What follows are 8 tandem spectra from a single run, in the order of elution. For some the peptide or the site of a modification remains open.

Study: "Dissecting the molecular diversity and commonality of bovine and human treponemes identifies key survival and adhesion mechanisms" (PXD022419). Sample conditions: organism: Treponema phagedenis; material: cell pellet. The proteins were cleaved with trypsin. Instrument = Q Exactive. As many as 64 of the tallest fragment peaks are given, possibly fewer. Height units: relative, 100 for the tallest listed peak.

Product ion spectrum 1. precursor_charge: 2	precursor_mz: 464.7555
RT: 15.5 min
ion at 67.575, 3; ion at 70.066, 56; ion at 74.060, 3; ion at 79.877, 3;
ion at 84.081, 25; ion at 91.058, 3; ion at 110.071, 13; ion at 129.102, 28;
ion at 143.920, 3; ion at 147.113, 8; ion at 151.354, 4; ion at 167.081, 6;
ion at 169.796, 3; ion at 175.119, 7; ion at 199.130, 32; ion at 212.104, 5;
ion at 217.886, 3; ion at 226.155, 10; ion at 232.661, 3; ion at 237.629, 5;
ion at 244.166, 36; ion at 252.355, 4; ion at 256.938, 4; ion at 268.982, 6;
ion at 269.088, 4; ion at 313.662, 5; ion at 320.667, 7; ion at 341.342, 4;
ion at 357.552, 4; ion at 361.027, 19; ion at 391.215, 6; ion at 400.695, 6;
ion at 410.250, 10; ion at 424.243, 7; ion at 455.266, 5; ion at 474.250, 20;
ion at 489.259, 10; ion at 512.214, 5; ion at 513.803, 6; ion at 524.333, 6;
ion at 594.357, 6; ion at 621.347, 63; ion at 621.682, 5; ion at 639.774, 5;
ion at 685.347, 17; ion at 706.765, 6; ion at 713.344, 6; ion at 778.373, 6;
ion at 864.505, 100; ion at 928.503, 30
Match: RGLM[+15.9949]PNPK
How sure: fairly high, 90%
Calculated mass: 927.4960 Da
Bond coverage: 3 of 7
Interpreted peaks: b6-CH4SO at 621.347; P immonium at 70.066; y2 at 244.166; precursor at 928.503; y1-H2O at 129.102; K-NH3 immonium at 84.081; b4 at 474.250; b6 at 685.347; b4-CH4SO at 410.250; y2-H2O at 226.155; y1 at 147.113; b4^2 at 237.629; y4 at 455.266

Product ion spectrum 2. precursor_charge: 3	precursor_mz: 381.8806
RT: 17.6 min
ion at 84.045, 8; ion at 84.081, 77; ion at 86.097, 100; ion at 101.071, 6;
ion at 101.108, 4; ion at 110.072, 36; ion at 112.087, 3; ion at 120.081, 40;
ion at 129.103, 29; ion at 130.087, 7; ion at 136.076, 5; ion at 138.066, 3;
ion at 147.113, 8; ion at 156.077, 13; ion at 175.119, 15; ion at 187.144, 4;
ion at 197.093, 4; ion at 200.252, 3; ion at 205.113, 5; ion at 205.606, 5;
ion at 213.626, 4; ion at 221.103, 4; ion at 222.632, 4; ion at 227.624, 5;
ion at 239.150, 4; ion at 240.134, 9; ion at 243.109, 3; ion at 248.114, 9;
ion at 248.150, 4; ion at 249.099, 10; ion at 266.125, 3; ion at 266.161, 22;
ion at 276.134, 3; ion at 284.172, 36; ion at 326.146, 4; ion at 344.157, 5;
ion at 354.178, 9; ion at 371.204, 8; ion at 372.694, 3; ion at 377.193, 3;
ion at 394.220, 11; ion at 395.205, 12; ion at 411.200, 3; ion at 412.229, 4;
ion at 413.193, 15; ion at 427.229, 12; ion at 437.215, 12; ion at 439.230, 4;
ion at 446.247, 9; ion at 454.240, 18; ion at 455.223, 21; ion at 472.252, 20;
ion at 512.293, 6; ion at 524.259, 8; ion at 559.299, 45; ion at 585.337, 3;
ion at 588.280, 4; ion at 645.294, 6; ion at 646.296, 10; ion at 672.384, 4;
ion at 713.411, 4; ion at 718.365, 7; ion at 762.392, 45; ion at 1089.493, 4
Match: KQNTLFQHK
How sure: high, 99%
Calculated mass: 1142.6196 Da
Bond coverage: 6 of 8
Interpreted peaks: L/I immonium at 86.097; K-NH3 immonium at 84.081; y4 at 559.299; b2-H2O^2 at 120.081; H immonium at 110.072; y2 at 284.172; y1-H2O at 129.103; y2-H2O at 266.161; b4-NH3 at 455.223; b4 at 472.252; b4-H2O at 454.240; int. FQH at 413.193; y3-NH3 at 395.205; y3-H2O at 394.220; b3-NH3 at 354.178; b2-NH3 at 240.134; y1 at 147.113; Q-NH3 immonium at 84.045; b3 at 371.204; y1-NH3 at 130.087; Q immonium at 101.071; int. QNT at 344.157; b4-H2O^2 at 227.624; y5 at 672.384; b2-H2O at 239.150; y3 at 412.229; int. QNT-H2O at 326.146; a1 at 101.108; int. FQ at 276.134; int. QN at 243.109; int. QH at 266.125; b5 at 585.337

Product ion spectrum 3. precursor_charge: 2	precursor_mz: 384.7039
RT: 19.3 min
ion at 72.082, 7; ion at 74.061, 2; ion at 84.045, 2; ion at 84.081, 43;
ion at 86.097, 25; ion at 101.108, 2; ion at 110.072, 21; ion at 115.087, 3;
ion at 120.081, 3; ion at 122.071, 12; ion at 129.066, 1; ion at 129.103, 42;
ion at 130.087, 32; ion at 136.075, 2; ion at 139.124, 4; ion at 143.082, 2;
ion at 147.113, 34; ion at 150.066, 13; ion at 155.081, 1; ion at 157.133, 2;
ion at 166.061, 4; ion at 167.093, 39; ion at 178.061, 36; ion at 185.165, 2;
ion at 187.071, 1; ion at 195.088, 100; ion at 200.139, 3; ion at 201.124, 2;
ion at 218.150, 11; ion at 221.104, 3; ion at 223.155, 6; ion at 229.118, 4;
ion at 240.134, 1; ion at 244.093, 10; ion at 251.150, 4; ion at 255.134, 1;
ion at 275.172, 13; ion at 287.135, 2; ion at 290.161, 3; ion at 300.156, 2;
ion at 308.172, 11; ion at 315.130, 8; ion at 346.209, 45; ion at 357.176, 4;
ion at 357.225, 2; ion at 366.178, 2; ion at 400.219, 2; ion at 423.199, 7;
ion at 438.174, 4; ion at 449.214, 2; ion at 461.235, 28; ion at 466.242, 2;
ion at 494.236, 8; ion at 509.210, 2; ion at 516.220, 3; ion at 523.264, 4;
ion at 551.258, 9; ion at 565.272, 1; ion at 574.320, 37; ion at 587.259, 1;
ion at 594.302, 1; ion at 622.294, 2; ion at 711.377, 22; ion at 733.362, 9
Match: NHELAGK
How sure: very low, 30%
Interpreted peaks: K-NH3 immonium at 84.081; y1-H2O at 129.103; y1 at 147.113; y1-NH3 at 130.087; L/I immonium at 86.097; H immonium at 110.072; y3 at 275.172; b4 at 494.236; b6 at 622.294; E-H2O immonium at 84.045; K immonium at 101.108; a4 at 466.242; a6 at 594.302; b5 at 565.272

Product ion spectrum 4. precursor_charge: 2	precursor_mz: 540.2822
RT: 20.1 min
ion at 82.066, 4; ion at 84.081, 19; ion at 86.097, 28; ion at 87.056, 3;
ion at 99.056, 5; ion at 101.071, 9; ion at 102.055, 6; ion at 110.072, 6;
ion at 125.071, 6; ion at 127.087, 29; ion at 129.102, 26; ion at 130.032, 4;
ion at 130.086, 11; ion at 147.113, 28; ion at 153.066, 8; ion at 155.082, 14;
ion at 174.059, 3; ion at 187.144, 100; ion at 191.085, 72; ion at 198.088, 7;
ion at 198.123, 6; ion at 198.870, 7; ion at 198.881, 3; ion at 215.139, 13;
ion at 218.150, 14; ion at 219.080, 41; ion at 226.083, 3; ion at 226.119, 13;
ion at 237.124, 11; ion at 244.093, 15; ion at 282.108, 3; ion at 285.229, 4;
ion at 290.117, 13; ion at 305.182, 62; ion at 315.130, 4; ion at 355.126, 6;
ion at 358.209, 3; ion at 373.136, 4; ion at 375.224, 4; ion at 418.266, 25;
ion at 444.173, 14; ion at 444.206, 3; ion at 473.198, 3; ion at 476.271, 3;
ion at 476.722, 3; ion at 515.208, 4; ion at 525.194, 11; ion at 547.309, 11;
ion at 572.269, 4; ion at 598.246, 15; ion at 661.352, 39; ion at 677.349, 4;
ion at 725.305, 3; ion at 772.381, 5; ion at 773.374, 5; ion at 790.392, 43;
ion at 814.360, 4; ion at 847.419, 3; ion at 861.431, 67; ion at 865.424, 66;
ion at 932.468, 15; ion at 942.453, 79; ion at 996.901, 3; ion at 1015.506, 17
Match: TISTSNTVEK
How sure: high, 99%
Calculated mass: 1078.5506 Da
Bond coverage: 5 of 9
Interpreted peaks: a2 at 187.144; y8 at 865.424; y1 at 147.113; L/I immonium at 86.097; y1-H2O at 129.102; K-NH3 immonium at 84.081; b2 at 215.139; y1-NH3 at 130.086; E immonium at 102.055; y6 at 677.349; y3 at 375.224; N immonium at 87.056; int. NTVE at 444.206; y8-H2O at 847.419; y4 at 476.271
Likely co-fragmented peptide: M[+15.9949]AAENEISAK [z=2] - y2 at 218.150; b2 at 219.080; b3 at 290.117; y3 at 305.182; y4 at 418.266; y5 at 547.309; y6 at 661.352; y7 at 790.392; y8 at 861.431; y9 at 932.468

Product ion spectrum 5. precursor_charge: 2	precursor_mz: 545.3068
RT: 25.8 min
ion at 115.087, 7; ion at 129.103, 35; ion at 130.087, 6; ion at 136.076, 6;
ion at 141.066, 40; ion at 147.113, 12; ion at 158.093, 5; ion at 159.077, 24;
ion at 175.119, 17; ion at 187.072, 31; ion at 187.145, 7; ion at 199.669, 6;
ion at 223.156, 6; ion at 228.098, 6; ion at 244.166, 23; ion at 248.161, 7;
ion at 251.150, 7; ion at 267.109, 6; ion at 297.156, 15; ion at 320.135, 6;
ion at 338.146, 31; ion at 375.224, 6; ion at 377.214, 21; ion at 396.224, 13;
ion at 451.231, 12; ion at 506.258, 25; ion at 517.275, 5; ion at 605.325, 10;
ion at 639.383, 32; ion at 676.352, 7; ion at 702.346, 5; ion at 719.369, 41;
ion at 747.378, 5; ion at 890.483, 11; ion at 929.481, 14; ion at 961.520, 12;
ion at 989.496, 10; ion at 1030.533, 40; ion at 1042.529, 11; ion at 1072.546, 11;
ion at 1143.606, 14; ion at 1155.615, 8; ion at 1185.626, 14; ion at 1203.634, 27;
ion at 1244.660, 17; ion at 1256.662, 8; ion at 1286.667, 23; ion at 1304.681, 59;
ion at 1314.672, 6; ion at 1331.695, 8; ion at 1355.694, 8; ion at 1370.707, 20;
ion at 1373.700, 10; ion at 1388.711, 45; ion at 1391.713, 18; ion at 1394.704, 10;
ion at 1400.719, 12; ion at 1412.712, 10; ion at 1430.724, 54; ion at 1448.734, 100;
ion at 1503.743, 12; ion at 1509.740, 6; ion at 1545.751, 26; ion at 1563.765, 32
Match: AEHLPAQVPK
How sure: fairly high, 90%
Calculated mass: 1088.5978 Da
Bond coverage: 5 of 9
Interpreted peaks: y1-H2O at 129.103; y6 at 639.383; b3 at 338.146; y2 at 244.166; y1 at 147.113; b4 at 451.231; y1-NH3 at 130.087; b3-H2O at 320.135; b7 at 747.378

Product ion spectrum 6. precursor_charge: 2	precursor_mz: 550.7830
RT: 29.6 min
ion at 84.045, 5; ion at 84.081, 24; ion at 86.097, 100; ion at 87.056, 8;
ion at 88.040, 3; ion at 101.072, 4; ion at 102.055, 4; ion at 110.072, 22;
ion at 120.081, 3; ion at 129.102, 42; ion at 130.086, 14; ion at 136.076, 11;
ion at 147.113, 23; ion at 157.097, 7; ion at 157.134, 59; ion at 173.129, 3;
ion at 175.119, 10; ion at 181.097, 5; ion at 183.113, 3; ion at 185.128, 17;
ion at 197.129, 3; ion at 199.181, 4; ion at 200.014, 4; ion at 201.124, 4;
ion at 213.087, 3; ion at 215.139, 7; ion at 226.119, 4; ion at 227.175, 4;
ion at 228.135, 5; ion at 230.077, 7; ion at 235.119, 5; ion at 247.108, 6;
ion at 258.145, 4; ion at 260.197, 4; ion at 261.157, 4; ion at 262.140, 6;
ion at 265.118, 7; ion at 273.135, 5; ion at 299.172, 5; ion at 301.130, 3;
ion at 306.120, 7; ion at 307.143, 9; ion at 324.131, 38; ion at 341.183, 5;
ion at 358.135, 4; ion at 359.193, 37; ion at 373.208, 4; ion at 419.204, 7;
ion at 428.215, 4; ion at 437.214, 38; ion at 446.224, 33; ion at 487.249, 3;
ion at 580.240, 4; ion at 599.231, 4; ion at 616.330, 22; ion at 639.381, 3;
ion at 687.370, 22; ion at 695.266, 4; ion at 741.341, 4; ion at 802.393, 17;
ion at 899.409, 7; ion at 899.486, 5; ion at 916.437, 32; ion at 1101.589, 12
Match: ALNDAGISPDK
How sure: high, 99%
Calculated mass: 1099.5510 Da
Bond coverage: 8 of 10
Interpreted peaks: L/I immonium at 86.097; a2 at 157.134; y1-H2O at 129.102; y3 at 359.193; y4 at 446.224; y9 at 916.437; K-NH3 immonium at 84.081; y1 at 147.113; y6 at 616.330; y7 at 687.370; y8 at 802.393; b2 at 185.128; y1-NH3 at 130.086; N immonium at 87.056; y9-NH3 at 899.409; int. ND at 230.077; y2 at 262.140; b3 at 299.172; int. LN at 228.135; y3-H2O at 341.183; int. NDAG at 358.135; y4-H2O at 428.215; int. GIS at 258.145; int. IS at 201.124; int. IS-CO at 173.129; int. PD at 213.087; D immonium at 88.040; int. IS-H2O at 183.113

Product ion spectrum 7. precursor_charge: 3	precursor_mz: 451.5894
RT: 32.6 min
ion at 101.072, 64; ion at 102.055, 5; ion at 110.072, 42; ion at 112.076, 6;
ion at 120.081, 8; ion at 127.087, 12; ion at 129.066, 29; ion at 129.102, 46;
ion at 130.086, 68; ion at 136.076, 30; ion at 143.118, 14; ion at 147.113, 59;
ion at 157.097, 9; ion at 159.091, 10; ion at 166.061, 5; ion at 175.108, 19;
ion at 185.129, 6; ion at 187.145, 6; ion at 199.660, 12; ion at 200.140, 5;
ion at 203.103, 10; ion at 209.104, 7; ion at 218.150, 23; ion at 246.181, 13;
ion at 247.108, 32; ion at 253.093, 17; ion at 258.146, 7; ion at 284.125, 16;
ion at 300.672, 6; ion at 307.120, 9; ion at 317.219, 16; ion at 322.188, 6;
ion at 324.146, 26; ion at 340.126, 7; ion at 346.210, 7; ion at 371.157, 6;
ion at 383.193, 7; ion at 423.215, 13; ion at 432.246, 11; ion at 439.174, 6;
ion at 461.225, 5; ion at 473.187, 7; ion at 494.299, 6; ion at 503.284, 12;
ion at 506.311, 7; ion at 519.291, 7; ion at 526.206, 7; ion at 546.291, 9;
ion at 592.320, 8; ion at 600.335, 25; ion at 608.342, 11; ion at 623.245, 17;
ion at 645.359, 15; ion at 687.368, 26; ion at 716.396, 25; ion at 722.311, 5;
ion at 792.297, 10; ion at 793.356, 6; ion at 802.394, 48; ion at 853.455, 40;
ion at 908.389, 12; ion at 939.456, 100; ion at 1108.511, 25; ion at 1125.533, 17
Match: TTLALHAVAEAQK
How sure: high, 98%
Calculated mass: 1351.7460 Da
Bond coverage: 8 of 12
Interpreted peaks: y1-NH3 at 130.086; Q immonium at 101.072; y1 at 147.113; y1-H2O at 129.102; H immonium at 110.072; y8 at 853.455; y7 at 716.396; a2 at 175.108; y6 at 645.359; b2 at 203.103; y5 at 546.291; y2-NH3 at 258.146; y3 at 346.210; y10^2 at 519.291; int. ALH at 322.188; E immonium at 102.055
Likely co-fragmented peptide: GAVWHDSPADVAK [z=3] - b2 at 129.066; y2 at 218.150; y3 at 317.219; y4 at 432.246; y5 at 503.284; y6 at 600.335; y7 at 687.368; y8 at 802.394; y9 at 939.456; y10 at 1125.533

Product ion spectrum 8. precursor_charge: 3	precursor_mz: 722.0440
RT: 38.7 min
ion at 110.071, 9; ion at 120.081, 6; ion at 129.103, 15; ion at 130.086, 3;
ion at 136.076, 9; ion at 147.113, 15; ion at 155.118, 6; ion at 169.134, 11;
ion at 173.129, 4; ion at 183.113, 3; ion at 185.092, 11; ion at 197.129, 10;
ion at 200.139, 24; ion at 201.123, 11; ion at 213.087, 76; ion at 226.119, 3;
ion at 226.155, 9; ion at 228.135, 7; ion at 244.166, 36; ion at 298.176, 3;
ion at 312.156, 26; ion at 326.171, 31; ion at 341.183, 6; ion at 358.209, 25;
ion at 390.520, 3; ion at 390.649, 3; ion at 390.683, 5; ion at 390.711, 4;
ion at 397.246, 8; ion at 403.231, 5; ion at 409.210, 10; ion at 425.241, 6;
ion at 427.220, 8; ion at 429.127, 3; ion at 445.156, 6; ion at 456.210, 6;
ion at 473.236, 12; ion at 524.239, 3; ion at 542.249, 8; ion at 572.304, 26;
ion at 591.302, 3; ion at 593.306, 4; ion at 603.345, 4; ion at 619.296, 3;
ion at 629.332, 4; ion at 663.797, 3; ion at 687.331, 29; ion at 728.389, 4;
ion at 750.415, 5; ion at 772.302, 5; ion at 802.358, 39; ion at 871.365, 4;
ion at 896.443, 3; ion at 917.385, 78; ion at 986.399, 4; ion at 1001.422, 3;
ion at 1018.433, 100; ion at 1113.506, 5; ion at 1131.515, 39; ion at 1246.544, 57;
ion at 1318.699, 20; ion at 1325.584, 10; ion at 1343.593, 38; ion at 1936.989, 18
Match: NISLSGHHPEKDVFTVAGGAK
How sure: fairly high, 90%
Calculated mass: 2163.1073 Da
Bond coverage: 9 of 20
Interpreted peaks: b6 at 572.304; a2 at 200.139; y13 at 1318.699; y19 at 1936.989; y1-H2O at 129.103; y1 at 147.113; y2-NH3 at 201.123; H immonium at 110.071; b2 at 228.135; F immonium at 120.081; y9^2 at 425.241; y8 at 750.415; y5 at 403.231; y7 at 603.345; y14^2 at 728.389; y1-NH3 at 130.086
Likely co-fragmented peptide: VPDLTDDDVDNPK [z=2] - b2 at 197.129; y2 at 244.166; b3 at 312.156; y3 at 358.209; y4 at 473.236; y6 at 687.331; y7 at 802.358; b8 at 871.365; y8 at 917.385; y9 at 1018.433; y10 at 1131.515; y11 at 1246.544; y12 at 1343.593